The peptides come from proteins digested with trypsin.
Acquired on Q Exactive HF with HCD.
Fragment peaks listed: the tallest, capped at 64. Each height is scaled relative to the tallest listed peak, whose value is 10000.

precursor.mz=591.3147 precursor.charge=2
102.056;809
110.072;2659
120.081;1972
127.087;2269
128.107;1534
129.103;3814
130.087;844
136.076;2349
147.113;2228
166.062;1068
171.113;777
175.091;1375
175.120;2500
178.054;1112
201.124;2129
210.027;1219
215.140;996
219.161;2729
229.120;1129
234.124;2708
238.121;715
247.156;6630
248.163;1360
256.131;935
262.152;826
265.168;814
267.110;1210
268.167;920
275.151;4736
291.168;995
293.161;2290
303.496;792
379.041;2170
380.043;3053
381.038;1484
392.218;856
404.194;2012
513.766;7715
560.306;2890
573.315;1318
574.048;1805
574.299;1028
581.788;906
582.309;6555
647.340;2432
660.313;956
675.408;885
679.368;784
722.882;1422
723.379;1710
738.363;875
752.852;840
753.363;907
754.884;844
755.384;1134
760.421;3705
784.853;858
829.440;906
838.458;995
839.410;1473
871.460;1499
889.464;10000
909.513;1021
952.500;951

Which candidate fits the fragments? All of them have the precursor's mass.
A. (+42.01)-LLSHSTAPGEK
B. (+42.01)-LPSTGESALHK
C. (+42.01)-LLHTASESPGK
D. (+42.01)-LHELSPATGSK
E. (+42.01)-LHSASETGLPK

(+42.01)-LHELSPATGSK, option D. b and y ion matches: 2 for A, 2 for B, 2 for C, 9 for D and 4 for E.

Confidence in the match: probable
Peak identities: 102.056 [immonium E] | 110.072 [immonium H] | 128.107 [a1] | 129.103 [y1-18] | 130.087 [y1-17] | 147.113 [y1] | 201.124 [LS internal] | 238.121 [SPA-18 internal] | 256.131 [SPA internal] | 265.168 [a2] | 267.110 [HE internal] | 275.151 [b2-18] | 291.168 [y3] | 293.161 [b2] | 392.218 [y4] | 404.194 [b3-18] | 513.766 [y10^2+] | 560.306 [y6] | 582.309 [precursor-18^2+] | 647.340 [y7] | 760.421 [y8] | 871.460 [y9-18] | 889.464 [y9]